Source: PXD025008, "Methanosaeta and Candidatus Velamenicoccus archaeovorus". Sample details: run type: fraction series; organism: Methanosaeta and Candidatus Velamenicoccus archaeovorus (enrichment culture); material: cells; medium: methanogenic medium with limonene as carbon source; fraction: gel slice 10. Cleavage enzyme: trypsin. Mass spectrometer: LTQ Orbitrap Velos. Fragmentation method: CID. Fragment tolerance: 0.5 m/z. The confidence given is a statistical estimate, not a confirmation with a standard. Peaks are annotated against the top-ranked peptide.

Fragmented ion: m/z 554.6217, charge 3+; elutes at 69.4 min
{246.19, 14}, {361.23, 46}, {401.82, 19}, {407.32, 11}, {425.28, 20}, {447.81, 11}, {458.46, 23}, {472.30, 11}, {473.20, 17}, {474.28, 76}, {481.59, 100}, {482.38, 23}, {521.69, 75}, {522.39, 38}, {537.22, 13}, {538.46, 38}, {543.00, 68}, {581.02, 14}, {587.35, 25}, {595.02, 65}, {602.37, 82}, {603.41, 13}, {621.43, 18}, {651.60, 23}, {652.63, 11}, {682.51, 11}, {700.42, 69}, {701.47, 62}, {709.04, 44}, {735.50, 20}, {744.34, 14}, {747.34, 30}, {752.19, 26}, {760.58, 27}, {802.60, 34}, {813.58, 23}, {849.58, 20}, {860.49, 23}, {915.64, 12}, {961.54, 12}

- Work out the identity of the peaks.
  y3 +GER = 361.23; y5 +FL = 621.43; y6 +N = 735.50; y7 +N = 849.58; y7(2+) = 425.28; y8(2+) +I = 481.59; y9(2+) +I = 538.46; y13(2+) = 760.58; b6 = 587.35; b7 +I = 700.42; b8 +I = 813.58; b8(2+) = 407.32; b10(2+) +NN = 521.69; b12(2+) +FL = 651.60; b14(2+) +GE = 744.34; b5 or y4 = 474.28; y10(2+) or b11(2+) = 595.02

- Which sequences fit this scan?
  AASDELIINNFLGER
Estimated confidence: 99%

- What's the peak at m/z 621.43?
  The peak at m/z 621.43 comes from y5, that is, the last 5 residues (FLGER), charge 1+.